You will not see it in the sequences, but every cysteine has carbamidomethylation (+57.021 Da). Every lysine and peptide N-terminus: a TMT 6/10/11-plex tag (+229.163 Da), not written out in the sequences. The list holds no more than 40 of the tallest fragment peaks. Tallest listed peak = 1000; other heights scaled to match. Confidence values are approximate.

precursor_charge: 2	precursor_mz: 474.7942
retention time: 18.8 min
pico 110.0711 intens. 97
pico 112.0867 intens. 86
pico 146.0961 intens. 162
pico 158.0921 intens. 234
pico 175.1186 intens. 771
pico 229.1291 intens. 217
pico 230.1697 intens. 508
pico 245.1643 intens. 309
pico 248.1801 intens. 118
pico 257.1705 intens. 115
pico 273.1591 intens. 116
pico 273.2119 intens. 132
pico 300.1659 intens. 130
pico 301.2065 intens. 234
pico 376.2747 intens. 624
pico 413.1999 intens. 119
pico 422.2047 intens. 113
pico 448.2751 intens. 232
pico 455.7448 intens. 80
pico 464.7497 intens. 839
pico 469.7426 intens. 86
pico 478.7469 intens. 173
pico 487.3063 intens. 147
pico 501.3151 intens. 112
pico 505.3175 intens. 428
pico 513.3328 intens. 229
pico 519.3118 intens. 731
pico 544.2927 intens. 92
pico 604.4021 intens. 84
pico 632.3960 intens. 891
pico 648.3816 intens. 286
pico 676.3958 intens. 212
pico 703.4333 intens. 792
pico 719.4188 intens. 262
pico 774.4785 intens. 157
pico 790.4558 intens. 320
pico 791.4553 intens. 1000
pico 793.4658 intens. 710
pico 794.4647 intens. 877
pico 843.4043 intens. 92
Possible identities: {"AFALAAR": "confident, 99%"}
Modifications: only the fixed ones; Molecular formula: C41[13C]4H74N11[15N]O10; Calculated monoisotopic mass: 947.5755 Da; Precursor error: -1.8 ppm; Backbone bonds with an ion: 6 of 6; Source protein: Uncharacterized protein (CTHT_0062310, G0SE39); Protein's organism: Chaetomium thermophilum
Identified fragments: 175.1186 (y1), 501.3151 (y5), 648.3816 (y6), 301.2065 (b1), 448.2751 (b2), 519.3118 (b3), 632.3960 (b4), 703.4333 (b5), 158.0921 (y1-NH3), 229.1291 (y2-NH3), 300.1659 (y3-NH3), 273.2119 (a1), 604.4021 (a4), 112.0867 (imm R-NH3), 230.1697 (intact tag)

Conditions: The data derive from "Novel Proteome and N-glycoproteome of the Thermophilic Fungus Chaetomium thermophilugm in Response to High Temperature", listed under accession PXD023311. The material is from Thermochaetoides thermophila. Sample details: strain: CGMCC 3.17990; material: mycelium; medium: CCM medium; time: 3 days growth; temperature: 30, 50 and 55 °C mixed in one TMT set; fraction: 16. Peptides were produced with trypsin as the protease. The mass spectrometer used was Q Exactive Plus, with HCD as the fragmentation method.